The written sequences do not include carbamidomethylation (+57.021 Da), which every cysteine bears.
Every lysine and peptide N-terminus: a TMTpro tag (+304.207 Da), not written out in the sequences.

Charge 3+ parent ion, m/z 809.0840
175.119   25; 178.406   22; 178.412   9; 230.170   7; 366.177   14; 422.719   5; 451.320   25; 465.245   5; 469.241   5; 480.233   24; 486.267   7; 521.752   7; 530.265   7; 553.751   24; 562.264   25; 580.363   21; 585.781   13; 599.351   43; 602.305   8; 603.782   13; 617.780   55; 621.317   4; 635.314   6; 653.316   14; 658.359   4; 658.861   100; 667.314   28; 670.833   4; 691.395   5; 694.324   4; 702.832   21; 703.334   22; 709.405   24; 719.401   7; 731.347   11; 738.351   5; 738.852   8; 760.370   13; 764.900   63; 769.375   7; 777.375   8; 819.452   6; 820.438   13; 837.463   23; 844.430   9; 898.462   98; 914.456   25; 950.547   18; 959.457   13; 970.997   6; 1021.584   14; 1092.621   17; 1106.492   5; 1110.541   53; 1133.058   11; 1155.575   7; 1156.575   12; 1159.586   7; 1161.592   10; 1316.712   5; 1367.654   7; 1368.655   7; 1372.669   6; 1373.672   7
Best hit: CHELDM(ox)QVAALQEEK (confidence 99%)
Precursor error: +1.1 ppm
Bond coverage: 14 of 14
Protein: Protein Hook homolog 3 (HOOK3, Q86VS8)
Residues: 199-213
Neutral mass: 2424.230 Da
Explained peaks:
* 366.177 = b(3)²⁺
* 422.719 = b(4)²⁺
* 451.320 = y(1)
* 465.245 = b(1)
* 480.233 = b(5)²⁺
* 553.751 = b(6)²⁺
* 580.363 = y(2)
* 602.305 = b(2)
* 617.780 = b(7)²⁺
* 667.314 = b(8)²⁺
* 691.395 = y(3)-H2O
* 694.324 = b(9)-NH3²⁺
* 702.832 = b(9)²⁺
* 703.334 = b(9)²⁺+i
* 709.405 = y(3)
* 731.347 = b(3)
* 738.351 = b(10)²⁺
* 738.852 = b(10)²⁺+i
* 819.452 = y(4)-H2O
* 820.438 = y(4)-NH3
* 837.463 = y(4)
* 844.430 = b(4)
* 950.547 = y(5)
* 959.457 = b(5)
* 1021.584 = y(6)
* 1092.621 = y(7)
* 1106.492 = b(6)

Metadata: The material is from Homo sapiens. Sample details: strain: HCT116; material: cell lysate; extract: soluble fraction after 48-58 °C heat gradient; multiplexed treatments: water control, O-acetyl-ADP-ribose, ADP-ribose, nicotinamide, NAD, AMP (1 mM each). The peptides result from digestion with trypsin. Data were collected with HCD fragmentation on Orbitrap Fusion Lumos.